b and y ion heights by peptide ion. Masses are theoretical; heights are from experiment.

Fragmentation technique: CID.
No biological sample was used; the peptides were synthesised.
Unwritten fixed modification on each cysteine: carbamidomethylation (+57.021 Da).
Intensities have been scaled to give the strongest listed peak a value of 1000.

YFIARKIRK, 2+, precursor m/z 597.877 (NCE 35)
303.214 -> 14 <y(2)>
311.139 -> 103 <b(2)>
326.184 -> 2 <b(5) 2+>
350.751 -> 8 <y(5) 2+>
386.269 -> 2 <y(6) 2+>
390.232 -> 4 <b(6) 2+>
416.298 -> 51 <y(3)>
424.223 -> 27 <b(3)>
446.774 -> 22 <b(7) 2+>
495.260 -> 25 <b(4)>
516.345 -> 78 <y(8) 2+>
524.824 -> 1000 <b(8) 2+>
544.393 -> 97 <y(4)>
651.361 -> 45 <b(5)>
700.494 -> 1 <y(5)>
771.531 -> 21 <y(6)>
779.456 -> 39 <b(6)>
884.615 -> 3 <y(7)>
892.540 -> 69 <b(7)>
1031.684 -> 11 <y(8)>
1048.641 -> 34 <b(8)>

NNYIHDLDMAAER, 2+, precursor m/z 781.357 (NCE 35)
229.093 -> 28 <b(2)>
304.162 -> 9 <y(2)>
375.199 -> 101 <y(3)>
392.156 -> 366 <b(3)>
403.197 -> 2 <y(7) 2+>
446.236 -> 37 <y(4)>
493.222 -> 2 <b(8) 2+>
505.241 -> 49 <b(4)>
529.240 -> 217 <y(9) 2+>
577.276 -> 366 <y(5)>
585.782 -> 66 <y(10) 2+>
594.261 -> 11 <b(10) 2+>
642.299 -> 113 <b(5)>
667.314 -> 190 <y(11) 2+>
692.303 -> 145 <y(6)>
694.301 -> 2 <b(12) 2+>
724.335 -> 101 <y(12) 2+>
757.326 -> 92 <b(6)>
805.387 -> 183 <y(7)>
870.410 -> 63 <b(7)>
920.414 -> 446 <y(8)>
985.437 -> 209 <b(8)>
1057.473 -> 1000 <y(9)>
1116.478 -> 30 <b(9)>
1170.557 -> 309 <y(10)>
1187.515 -> 31 <b(10)>
1258.552 -> 18 <b(11)>
1333.620 -> 39 <y(11)>
1387.595 -> 38 <b(12)>
1447.663 -> 1 <y(12)>

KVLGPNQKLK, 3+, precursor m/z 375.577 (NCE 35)
147.113 -> 127 <y(1)>
171.131 -> 12 <b(3) 2+>
194.650 -> 8 <y(3) 2+>
228.171 -> 38 <b(2)>
248.168 -> 8 <b(5) 2+>
258.679 -> 20 <y(4) 2+>
260.197 -> 76 <y(2)>
305.190 -> 30 <b(6) 2+>
315.700 -> 12 <y(5) 2+>
341.255 -> 128 <b(3)>
364.227 -> 719 <y(6) 2+>
388.292 -> 71 <y(3)>
392.737 -> 351 <y(7) 2+>
398.276 -> 111 <b(4)>
433.266 -> 32 <b(8) 2+>
449.279 -> 952 <y(8) 2+>
489.808 -> 352 <b(9) 2+>
495.329 -> 30 <b(5)>
498.814 -> 1000 <y(9) 2+>
516.350 -> 83 <y(4)>
609.372 -> 14 <b(6)>
630.393 -> 28 <y(5)>
727.446 -> 12 <y(6)>
737.430 -> 14 <b(7)>
784.468 -> 64 <y(7)>
865.525 -> 4 <b(8)>
897.552 -> 2 <y(8)>

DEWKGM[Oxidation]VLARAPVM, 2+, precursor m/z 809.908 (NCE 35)
245.077 -> 27 <b(2)>
249.127 -> 13 <y(2)>
346.180 -> 171 <y(3)>
379.223 -> 6 <y(7) 2+>
417.217 -> 91 <y(4)>
431.156 -> 131 <b(3)>
488.234 -> 42 <b(8) 2+>
502.275 -> 12 <y(9) 2+>
523.752 -> 18 <b(9) 2+>
559.251 -> 50 <b(4)>
573.318 -> 403 <y(5)>
594.833 -> 290 <y(11) 2+>
601.803 -> 69 <b(10) 2+>
616.273 -> 94 <b(5)>
637.322 -> 113 <b(11) 2+>
644.355 -> 487 <y(6)>
685.848 -> 105 <b(12) 2+>
687.873 -> 862 <y(12) 2+>
735.382 -> 1000 <b(13) 2+>
752.394 -> 470 <y(13) 2+>
757.439 -> 448 <y(7)>
763.308 -> 158 <b(6)>
856.507 -> 232 <y(8)>
862.376 -> 82 <b(7)>
975.460 -> 141 <b(8)>
1003.543 -> 142 <y(9)>
1046.498 -> 107 <b(9)>
1060.564 -> 859 <y(10)>
1188.659 -> 106 <y(11)>
1202.599 -> 145 <b(10)>
1273.636 -> 334 <b(11)>
1370.688 -> 2 <b(12)>
1374.738 -> 48 <y(12)>
1469.757 -> 4 <b(13)>

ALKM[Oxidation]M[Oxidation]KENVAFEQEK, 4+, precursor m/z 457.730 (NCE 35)
147.113 -> 9 <y(1)>
157.115 -> 7 <b(3) 2+>
185.128 -> 12 <b(2)>
245.801 -> 2 <b(6) 3+>
267.132 -> 9 <y(4) 2+>
276.155 -> 6 <y(2)>
288.815 -> 1 <b(7) 3+>
304.151 -> 2 <b(5) 2+>
313.223 -> 3 <b(3)>
326.830 -> 1 <b(8) 3+>
340.666 -> 244 <y(5) 2+>
359.853 -> 166 <b(9) 3+>
376.185 -> 88 <y(6) 2+>
383.532 -> 1000 <b(10) 3+>
404.214 -> 50 <y(3)>
425.719 -> 16 <y(7) 2+>
432.720 -> 128 <b(7) 2+>
475.569 -> 47 <b(12) 3+>
482.740 -> 19 <y(8) 2+>
489.741 -> 105 <b(8) 2+>
518.255 -> 25 <b(13) 3+>
533.257 -> 157 <y(4)>
539.275 -> 958 <b(9) 2+>
547.262 -> 13 <y(9) 2+>
548.597 -> 38 <y(13) 3+>
561.269 -> 19 <b(14) 3+>
574.794 -> 368 <b(10) 2+>
586.292 -> 15 <y(14) 3+>
607.294 -> 4 <b(5)>
611.309 -> 12 <y(10) 2+>
648.328 -> 63 <b(11) 2+>
680.325 -> 903 <y(5)>
712.849 -> 7 <b(12) 2+>
735.389 -> 8 <b(6)>
751.362 -> 48 <y(6)>
776.879 -> 3 <b(13) 2+>
841.400 -> 1 <b(14) 2+>
864.432 -> 1 <b(7)>
964.473 -> 4 <y(8)>
978.475 -> 1 <b(8)>
1093.516 -> 1 <y(9)>

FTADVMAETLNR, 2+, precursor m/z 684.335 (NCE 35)
249.123 -> 52 <b(2)>
289.162 -> 126 <y(2)>
320.160 -> 5 <b(3)>
352.190 -> 1 <y(6) 2+>
402.246 -> 131 <y(3)>
435.187 -> 122 <b(4)>
467.245 -> 8 <y(8) 2+>
503.294 -> 331 <y(4)>
534.256 -> 259 <b(5)>
560.277 -> 45 <y(10) 2+>
610.801 -> 25 <y(11) 2+>
632.336 -> 390 <y(5)>
665.296 -> 146 <b(6)>
703.373 -> 686 <y(6)>
736.333 -> 102 <b(7)>
834.414 -> 1000 <y(7)>
865.376 -> 134 <b(8)>
933.482 -> 196 <y(8)>
966.424 -> 53 <b(9)>
1048.509 -> 148 <y(9)>
1079.508 -> 66 <b(10)>
1119.546 -> 258 <y(10)>
1193.551 -> 33 <b(11)>
1220.594 -> 12 <y(11)>

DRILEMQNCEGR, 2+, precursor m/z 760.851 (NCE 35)
232.140 -> 52 <y(2)>
272.135 -> 28 <b(2)>
361.183 -> 7 <y(3)>
382.161 -> 3 <y(6) 2+>
385.219 -> 18 <b(3)>
498.303 -> 49 <b(4)>
512.203 -> 34 <y(8) 2+>
521.214 -> 24 <y(4)>
625.287 -> 10 <y(10) 2+>
627.346 -> 160 <b(5)>
635.257 -> 47 <y(5)>
645.284 -> 134 <b(10) 2+>
673.795 -> 23 <b(11) 2+>
703.337 -> 1000 <y(11) 2+>
763.315 -> 1 <y(6)>
886.445 -> 57 <b(7)>
894.356 -> 273 <y(7)>
1000.488 -> 38 <b(8)>
1023.398 -> 108 <y(8)>
1136.482 -> 83 <y(9)>
1160.519 -> 17 <b(9)>
1249.566 -> 94 <y(10)>
1289.561 -> 131 <b(10)>
1346.583 -> 34 <b(11)>

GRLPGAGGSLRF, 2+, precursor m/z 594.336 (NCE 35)
166.086 -> 1 <y(1)>
214.130 -> 277 <b(2)>
305.177 -> 161 <b(7) 2+>
322.187 -> 39 <y(2)>
327.214 -> 184 <b(3)>
354.195 -> 25 <y(7) 2+>
377.204 -> 67 <b(9) 2+>
424.267 -> 64 <b(4)>
431.233 -> 523 <y(9) 2+>
435.271 -> 46 <y(3)>
481.288 -> 80 <b(5)>
487.775 -> 122 <y(10) 2+>
511.796 -> 1000 <b(11) 2+>
522.303 -> 171 <y(4)>
552.325 -> 183 <b(6)>
565.825 -> 208 <y(11) 2+>
579.325 -> 200 <y(5)>
609.347 -> 67 <b(7)>
636.346 -> 205 <y(6)>
666.368 -> 100 <b(8)>
707.383 -> 195 <y(7)>
753.400 -> 183 <b(9)>
764.405 -> 185 <y(8)>
861.458 -> 944 <y(9)>
866.484 -> 251 <b(10)>
974.542 -> 445 <y(10)>
1022.585 -> 37 <b(11)>

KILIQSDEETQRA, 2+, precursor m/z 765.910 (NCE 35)
242.186 -> 39 <b(2)>
246.156 -> 19 <y(2)>
342.226 -> 4 <b(6) 2+>
355.270 -> 122 <b(3)>
367.177 -> 1 <y(6) 2+>
374.215 -> 41 <y(3)>
464.261 -> 1 <b(8) 2+>
468.207 -> 193 <y(8) 2+>
468.354 -> 193 <b(4)>
475.262 -> 225 <y(4)>
528.782 -> 3 <b(9) 2+>
532.236 -> 13 <y(9) 2+>
579.306 -> 85 <b(10) 2+>
588.778 -> 33 <y(10) 2+>
596.413 -> 106 <b(5)>
604.305 -> 174 <y(5)>
643.335 -> 3 <b(11) 2+>
645.320 -> 23 <y(11) 2+>
683.445 -> 55 <b(6)>
701.862 -> 57 <y(12) 2+>
721.386 -> 242 <b(12) 2+>
733.348 -> 568 <y(6)>
798.472 -> 279 <b(7)>
848.374 -> 269 <y(7)>
927.515 -> 80 <b(8)>
935.406 -> 988 <y(8)>
1056.557 -> 153 <b(9)>
1063.465 -> 1000 <y(9)>
1157.605 -> 38 <b(10)>
1176.549 -> 648 <y(10)>
1285.663 -> 31 <b(11)>
1289.633 -> 728 <y(11)>
1402.717 -> 174 <y(12)>

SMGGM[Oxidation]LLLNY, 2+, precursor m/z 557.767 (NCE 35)
182.081 -> 325 <y(1)>
219.080 -> 257 <b(2)>
276.101 -> 21 <b(3)>
296.124 -> 600 <y(2)>
333.123 -> 21 <b(4)>
409.208 -> 479 <y(3)>
480.158 -> 152 <b(5)>
522.292 -> 538 <y(4)>
593.242 -> 501 <b(6)>
635.376 -> 31 <y(5)>
706.326 -> 511 <b(7)>
782.412 -> 11 <y(6)>
819.410 -> 1000 <b(8)>
839.433 -> 24 <y(7)>
896.455 -> 53 <y(8)>
933.453 -> 450 <b(9)>

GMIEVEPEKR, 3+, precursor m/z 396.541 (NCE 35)
152.111 -> 3 <y(2) 2+>
175.119 -> 6 <y(1)>
189.069 -> 259 <b(2)>
216.632 -> 3 <y(3) 2+>
265.158 -> 26 <y(4) 2+>
302.153 -> 110 <b(3)>
303.214 -> 49 <y(2)>
329.680 -> 34 <y(5) 2+>
379.214 -> 224 <y(6) 2+>
431.196 -> 29 <b(4)>
432.257 -> 10 <y(3)>
443.735 -> 1000 <y(7) 2+>
507.252 -> 5 <b(9) 2+>
529.309 -> 19 <y(4)>
530.264 -> 24 <b(5)>
565.797 -> 28 <y(9) 2+>
658.352 -> 3 <y(5)>
659.307 -> 6 <b(6)>
757.420 -> 5 <y(6)>
885.402 -> 1 <b(8)>
886.463 -> 1 <y(7)>